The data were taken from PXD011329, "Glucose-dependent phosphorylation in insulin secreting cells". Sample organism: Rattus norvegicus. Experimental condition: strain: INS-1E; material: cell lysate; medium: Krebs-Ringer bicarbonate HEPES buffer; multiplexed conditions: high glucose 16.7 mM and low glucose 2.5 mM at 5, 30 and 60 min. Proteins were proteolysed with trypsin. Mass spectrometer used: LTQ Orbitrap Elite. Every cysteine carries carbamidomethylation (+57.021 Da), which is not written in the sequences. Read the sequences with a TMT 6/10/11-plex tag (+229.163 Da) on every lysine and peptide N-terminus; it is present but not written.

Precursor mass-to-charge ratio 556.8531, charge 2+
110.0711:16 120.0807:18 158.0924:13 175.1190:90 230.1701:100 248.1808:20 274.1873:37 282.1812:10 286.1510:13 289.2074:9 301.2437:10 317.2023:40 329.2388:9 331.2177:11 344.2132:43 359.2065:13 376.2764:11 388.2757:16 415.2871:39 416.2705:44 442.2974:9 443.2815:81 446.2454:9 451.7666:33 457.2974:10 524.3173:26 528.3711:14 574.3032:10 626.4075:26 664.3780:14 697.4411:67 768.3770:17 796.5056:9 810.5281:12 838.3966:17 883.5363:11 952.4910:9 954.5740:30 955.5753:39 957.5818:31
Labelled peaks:
175.1190: y1+
796.5056: y7+
317.2023: b1+
416.2705: b2+
626.4075: b4+
697.4411: b5+
810.5281: b6+
158.0924: y1-NH3+
286.1510: y2-NH3+
289.2074: a1+
388.2757: a2+
282.1812: int. PLA
230.1701: intact tag
Peptide matches: {"SVPLALQR": "99%"}
Chemical formula: C47[13C]4H90N13[15N]O13 | Mass error: +0.0 ppm | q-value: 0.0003 | Precursor neutral mass: 1111.692 Da | Stretches of unproven order: P3-L4